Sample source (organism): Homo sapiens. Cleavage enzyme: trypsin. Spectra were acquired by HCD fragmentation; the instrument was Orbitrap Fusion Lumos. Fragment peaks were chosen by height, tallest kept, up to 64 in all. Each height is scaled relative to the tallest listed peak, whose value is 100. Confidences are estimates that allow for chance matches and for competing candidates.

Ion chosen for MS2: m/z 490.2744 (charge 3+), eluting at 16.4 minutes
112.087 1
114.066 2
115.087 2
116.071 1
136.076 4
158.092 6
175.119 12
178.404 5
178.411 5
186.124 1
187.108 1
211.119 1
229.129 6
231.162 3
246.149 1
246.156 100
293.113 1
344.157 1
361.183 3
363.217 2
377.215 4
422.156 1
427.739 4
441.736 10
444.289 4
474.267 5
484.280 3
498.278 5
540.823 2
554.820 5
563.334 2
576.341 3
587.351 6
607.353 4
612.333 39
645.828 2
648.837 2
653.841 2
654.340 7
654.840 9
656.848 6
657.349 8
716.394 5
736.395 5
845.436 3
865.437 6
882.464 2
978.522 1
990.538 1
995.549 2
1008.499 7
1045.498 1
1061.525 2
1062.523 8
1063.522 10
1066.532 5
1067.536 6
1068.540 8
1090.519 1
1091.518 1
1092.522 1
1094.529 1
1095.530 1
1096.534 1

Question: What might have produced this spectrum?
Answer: [+304.2071]-RYEEILDAR, firm

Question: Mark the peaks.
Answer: y1+ +R (175.119), y2+ +A (246.156), y3+ +D (361.183), y4+ +L (474.267), y5+ +I (587.351), y6+ +E (716.394), y7+ +E (845.436), y8+ +Y (1008.499), b1++ +[+304.2071]-R (231.162), b3++ +YE (377.215), b4+ +E (882.464), b4++ (441.736), b5+ +I (995.549), b5++ (498.278), b6++ +L (554.820), b7++ +D (612.333), y1-NH3+ (158.092), y2-NH3+ (229.129), y3-NH3+ (344.157), b2-NH3+ (607.353), b3-NH3+ (736.395), b4-NH3+ (865.437), b5-NH3+ (978.522), int. YE (293.113), int. YEE (422.156), imm(R-NH3) (112.087), imm(Y) (136.076)